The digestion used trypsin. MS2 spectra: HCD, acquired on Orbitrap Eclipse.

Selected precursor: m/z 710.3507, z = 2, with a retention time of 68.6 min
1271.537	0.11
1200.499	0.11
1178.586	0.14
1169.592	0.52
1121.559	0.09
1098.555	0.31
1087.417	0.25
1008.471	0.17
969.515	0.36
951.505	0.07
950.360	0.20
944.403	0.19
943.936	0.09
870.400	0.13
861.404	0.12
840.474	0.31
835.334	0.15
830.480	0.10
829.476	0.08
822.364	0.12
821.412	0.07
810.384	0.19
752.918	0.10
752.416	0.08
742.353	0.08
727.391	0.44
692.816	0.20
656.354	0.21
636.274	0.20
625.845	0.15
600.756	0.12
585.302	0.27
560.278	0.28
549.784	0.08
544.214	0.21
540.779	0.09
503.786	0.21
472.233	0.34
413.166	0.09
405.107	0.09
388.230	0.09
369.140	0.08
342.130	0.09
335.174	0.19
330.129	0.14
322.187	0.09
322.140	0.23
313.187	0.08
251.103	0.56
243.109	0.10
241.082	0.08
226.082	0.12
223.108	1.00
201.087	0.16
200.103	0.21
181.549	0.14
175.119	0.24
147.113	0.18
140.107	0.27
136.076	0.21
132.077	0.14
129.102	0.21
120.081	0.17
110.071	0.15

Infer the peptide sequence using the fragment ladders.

With a charge of 2+, the precursor at m/z 710.3507 amounts to 1418.687 Da as a neutral molecule.

y ladder as read from the C-terminus, with water plus a proton (19.018) as the base:
y1 147.113: +128.095 = K
y3 335.174: +188.061 = a gap that may be G + M, or S + T (this step gives no order)
y4 472.233: +137.059 = H
y? 656.354: +184.121 = a gap that may be A + L/I (this step gives no order)
y? 727.391: +71.037 = A
y? 840.474: +113.083 = L/I
y? 969.515: +129.041 = E
y? 1098.555: +129.040 = E
y? 1169.592: +71.037 = A
End of the y ladder to MH+: 250.10 = a gap that may be S + Y (this step gives no order)

b series read N-terminus first; origin at a proton (1.007):
b2 251.103: +250.096 = a gap that may be S + Y (this step gives no order)
b3 322.140: +71.037 = A

So far the sequence reads [gap 250.096]AEELA[gap 184.121]H[gap 188.061]K, with masses in place of the unread parts. L is written for L/I.

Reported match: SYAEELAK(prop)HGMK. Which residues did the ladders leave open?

The gap of 250.096 is SY, calculated 250.095.
The gap of 184.121 is K(prop), calculated 184.121.
The gap of 188.061 is GM, calculated 188.062.
The peptide's calculated mass is 1418.686 Da.

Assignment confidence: 90%
Explained peaks: H immonium 110.071; y1-H2O 129.102; Y immonium 136.076; y1 147.113; int. AE 201.087; a2 223.108; b2 251.103; b3 322.140; int. K(prop)H 322.187; int. AEE 330.129; y3 335.174; y4 472.233; y9-H2O^2+ 540.779; y9^2+ 549.784; y10^2+ 585.302; y5 656.354; y6 727.391; y7 840.474; y8-H2O 951.505; y8 969.515; y9 1098.555; y10 1169.592